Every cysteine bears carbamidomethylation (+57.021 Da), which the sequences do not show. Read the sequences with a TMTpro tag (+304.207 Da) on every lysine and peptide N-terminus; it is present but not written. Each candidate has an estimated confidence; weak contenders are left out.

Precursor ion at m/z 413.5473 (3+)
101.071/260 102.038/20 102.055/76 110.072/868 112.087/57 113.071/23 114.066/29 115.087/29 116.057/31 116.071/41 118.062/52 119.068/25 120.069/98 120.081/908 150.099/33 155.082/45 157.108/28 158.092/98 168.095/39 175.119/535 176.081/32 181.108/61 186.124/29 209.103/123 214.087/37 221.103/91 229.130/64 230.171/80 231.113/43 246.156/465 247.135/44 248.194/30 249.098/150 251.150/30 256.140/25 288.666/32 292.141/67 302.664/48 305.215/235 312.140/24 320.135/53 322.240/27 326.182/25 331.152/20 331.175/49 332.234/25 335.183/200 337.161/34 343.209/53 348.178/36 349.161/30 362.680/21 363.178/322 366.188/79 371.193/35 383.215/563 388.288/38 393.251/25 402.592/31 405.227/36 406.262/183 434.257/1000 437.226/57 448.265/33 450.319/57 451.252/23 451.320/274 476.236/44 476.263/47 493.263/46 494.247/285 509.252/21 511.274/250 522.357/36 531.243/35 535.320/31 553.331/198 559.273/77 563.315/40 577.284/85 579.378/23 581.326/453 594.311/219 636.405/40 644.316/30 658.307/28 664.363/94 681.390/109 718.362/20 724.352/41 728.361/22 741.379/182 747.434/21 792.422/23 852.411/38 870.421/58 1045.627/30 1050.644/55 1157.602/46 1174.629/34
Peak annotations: y1 (175.12); y2 (246.16); y3 (383.22); y4 (511.27); y4^2 (256.14); y5 (658.31); b1 (434.26); b2 (581.33); b3 (728.36); y1-18 (157.11); y1-17 (158.09); y2-17 (229.13); y3-17 (366.19); y4-18 (493.26); y4-17 (494.25); y5-64 (594.31); y6-64 (741.38); b2-18 (563.32); b3-64 (664.36); b4-64 (792.42); a1 (406.26); a2 (553.33); HA-28 internal (181.11); HA internal (209.10); QHA internal (337.16); imm(Q) (101.07); imm(E) (102.06); imm(H) (110.07); imm(R-17) (112.09); imm(F) (120.08); tag ion (305.22)
Putative peptide: EFM(+15.99)QHAR (high)
Chemical formula: C47[13C]7H84N14[15N]2O15S
Calculated monoisotopic mass: 1237.6198 Da
Error: +0.2 ppm
Cleavages seen: 6 of 6
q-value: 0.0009
Precursor neutral mass: 1237.620 Da
Order not fixed by the main ion series: none

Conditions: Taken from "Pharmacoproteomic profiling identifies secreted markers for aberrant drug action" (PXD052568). This sample is of Homo sapiens origin. Conditions of this sample: strain: HepaRG. The proteins had been digested by trypsin.